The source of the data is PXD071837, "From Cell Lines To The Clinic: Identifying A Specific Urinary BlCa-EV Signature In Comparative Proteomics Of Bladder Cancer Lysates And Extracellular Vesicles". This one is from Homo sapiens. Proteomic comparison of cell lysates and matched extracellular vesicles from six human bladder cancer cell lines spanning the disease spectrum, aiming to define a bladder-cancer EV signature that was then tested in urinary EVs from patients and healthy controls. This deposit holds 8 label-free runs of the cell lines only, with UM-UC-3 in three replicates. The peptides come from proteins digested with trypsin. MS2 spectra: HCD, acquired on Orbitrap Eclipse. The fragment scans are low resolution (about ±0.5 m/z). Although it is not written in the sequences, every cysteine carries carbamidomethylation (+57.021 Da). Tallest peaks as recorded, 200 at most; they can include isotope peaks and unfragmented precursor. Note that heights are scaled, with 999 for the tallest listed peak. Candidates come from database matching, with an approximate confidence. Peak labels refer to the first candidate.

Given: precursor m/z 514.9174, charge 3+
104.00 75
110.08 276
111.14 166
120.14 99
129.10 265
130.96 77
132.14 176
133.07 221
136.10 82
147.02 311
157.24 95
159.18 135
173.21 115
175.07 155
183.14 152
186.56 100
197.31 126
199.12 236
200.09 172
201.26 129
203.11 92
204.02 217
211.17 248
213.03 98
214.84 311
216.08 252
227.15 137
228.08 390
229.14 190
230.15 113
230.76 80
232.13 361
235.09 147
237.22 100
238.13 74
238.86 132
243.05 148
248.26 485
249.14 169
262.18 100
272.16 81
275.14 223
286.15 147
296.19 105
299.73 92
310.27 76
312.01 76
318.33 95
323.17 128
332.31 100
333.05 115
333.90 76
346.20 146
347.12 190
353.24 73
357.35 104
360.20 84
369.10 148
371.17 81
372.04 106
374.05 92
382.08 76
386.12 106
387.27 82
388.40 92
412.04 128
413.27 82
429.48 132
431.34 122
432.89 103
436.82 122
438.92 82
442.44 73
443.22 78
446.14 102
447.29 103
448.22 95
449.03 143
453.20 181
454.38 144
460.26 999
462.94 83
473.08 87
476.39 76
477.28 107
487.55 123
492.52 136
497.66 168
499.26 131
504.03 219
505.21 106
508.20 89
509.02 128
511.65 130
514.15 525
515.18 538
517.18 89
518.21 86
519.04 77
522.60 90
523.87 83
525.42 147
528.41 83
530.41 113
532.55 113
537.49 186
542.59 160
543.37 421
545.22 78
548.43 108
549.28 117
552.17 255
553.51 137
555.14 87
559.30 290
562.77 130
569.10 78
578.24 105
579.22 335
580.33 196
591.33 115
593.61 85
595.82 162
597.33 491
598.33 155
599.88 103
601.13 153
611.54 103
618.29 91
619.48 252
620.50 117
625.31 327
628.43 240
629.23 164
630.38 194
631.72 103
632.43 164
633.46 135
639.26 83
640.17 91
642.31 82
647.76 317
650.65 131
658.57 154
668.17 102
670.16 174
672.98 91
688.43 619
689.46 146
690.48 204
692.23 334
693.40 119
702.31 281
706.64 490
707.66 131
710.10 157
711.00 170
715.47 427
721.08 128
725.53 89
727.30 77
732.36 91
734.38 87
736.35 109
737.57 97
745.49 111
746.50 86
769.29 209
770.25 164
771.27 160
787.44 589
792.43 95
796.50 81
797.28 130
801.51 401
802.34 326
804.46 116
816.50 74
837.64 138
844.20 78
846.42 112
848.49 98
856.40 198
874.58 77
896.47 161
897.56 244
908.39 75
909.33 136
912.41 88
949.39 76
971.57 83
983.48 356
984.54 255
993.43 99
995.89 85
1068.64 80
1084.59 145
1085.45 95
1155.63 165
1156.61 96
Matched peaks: y1 +K 147.02; y2 +T 248.26; y4 +PD 460.26; y5 +H 597.33; y7 +WI 896.47; y7++ 449.03; y8 +S 983.48; y8++ 492.52; y9 +T 1084.59; y10 +A 1155.63; y11++ +C 658.57; y12++ +N 715.47; b2 +IN 228.08; y4-NH3 443.22; imm(H) 110.08; imm(W) 159.18; y5 iso1 598.33; y8 iso1 984.54; y9 iso1 1085.45; y10 iso1 1156.61
Likeliest peptide: INCATSWIHPDTK
Match confidence: very strong
Theoretical neutral mass: 1541.7297 Da | Precursor error: +0.5 ppm | Bonds covered: 10 of 12 | Protein: Mitogen-activated protein kinase kinase kinase kinase 5 (MAP4K5, Q9Y4K4) | Species: Homo sapiens | Precursor neutral mass: 1541.730 Da